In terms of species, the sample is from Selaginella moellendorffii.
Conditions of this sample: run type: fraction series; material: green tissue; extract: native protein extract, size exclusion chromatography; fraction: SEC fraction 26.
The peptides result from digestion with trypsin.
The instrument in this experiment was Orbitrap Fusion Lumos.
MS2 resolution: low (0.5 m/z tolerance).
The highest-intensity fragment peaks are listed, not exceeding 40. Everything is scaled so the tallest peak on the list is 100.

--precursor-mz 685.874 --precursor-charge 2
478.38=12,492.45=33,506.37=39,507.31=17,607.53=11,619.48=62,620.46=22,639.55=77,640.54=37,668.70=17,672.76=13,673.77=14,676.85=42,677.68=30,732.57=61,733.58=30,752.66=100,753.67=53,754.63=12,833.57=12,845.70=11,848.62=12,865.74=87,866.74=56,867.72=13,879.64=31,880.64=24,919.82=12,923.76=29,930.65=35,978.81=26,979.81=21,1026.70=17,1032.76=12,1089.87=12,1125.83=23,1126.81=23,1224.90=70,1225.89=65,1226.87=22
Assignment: GGDYLILFM(+15.99)VVK 0.99
Mods: oxidation on M9; Molecular formula: C65H103N13O17S; Calculated monoisotopic mass: 1369.7316 Da; Intensity explained: 75%; Backbone bonds with an ion: 8 of 11; Taxon: Selaginella moellendorffii; Neutral mass: 1369.733 Da; Residues the ladder does not order: G1-Y4
Peak identities:
- 752.66: y6
- 865.74: y7
- 639.55: y5
- 1224.90: b11
- 1225.89: b11 isotope
- 619.48: b6
- 732.57: b7
- 866.74: y7 isotope
- 753.67: y6 isotope
- 676.85: p-18^2
- 506.37: b5
- 640.54: y5 isotope
- 492.45: y4
- 879.64: b8
- 733.58: b7 isotope
- 978.81: y8
- 1125.83: b10
- 620.46: b6 isotope
- 1026.70: b9
- 507.31: b5 isotope
- 848.62: y7-17
- 478.38: a5